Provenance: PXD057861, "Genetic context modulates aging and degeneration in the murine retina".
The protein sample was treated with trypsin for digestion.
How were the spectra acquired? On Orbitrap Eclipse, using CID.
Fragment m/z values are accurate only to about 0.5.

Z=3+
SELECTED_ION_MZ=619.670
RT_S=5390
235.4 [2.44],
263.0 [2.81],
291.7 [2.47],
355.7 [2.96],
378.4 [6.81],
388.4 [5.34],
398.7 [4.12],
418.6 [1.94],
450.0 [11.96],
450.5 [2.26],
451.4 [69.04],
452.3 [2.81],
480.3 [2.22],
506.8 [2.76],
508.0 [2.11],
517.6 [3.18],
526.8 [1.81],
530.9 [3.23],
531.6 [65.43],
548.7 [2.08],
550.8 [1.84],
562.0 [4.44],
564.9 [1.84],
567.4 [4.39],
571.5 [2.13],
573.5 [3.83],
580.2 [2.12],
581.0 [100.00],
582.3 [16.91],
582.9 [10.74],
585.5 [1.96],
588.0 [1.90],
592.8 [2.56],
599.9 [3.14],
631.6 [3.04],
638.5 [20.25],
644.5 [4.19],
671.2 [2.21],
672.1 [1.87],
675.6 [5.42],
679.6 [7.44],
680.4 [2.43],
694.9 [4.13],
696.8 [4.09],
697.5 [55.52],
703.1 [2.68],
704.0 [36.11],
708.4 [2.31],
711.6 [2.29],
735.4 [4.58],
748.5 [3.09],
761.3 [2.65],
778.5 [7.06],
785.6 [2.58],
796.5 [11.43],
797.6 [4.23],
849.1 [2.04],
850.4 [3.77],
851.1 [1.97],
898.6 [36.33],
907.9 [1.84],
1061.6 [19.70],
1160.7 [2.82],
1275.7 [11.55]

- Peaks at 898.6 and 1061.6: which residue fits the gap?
  Here the gap is 163.0, a match for tyrosine (Y) with its residue mass of 163.1.

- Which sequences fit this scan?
  [TMTpro]-ITTDYYVDMK[TMTpro] [0.99]

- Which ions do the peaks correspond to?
  b7++ at 581.0, y1+ at 451.4, b6++ at 531.6, y3+ at 697.5, b5+ at 898.6, b9++ at 704.0, b8++ at 638.5, b6+ at 1061.6, y2+ at 582.3, b5++ at 450.0, b8+ at 1275.7, y4+ at 796.5, y4-H2O+ at 778.5, b4+ at 735.4, y6++ at 562.0, y4+ M+1 at 797.6, b9-H2O++ at 694.9, b7+ at 1160.7, y1+ M+1 at 452.3, y2++ at 291.7, y5++ at 480.3

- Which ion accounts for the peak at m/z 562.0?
  The peak at m/z 562.0 is the ion y6++, which here means the last 6 residues (YYVDMK), charge 2+.

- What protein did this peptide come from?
  MAGUK p55 subfamily member 4 (Mpp4, Q6P7F1), residues 561 to 570.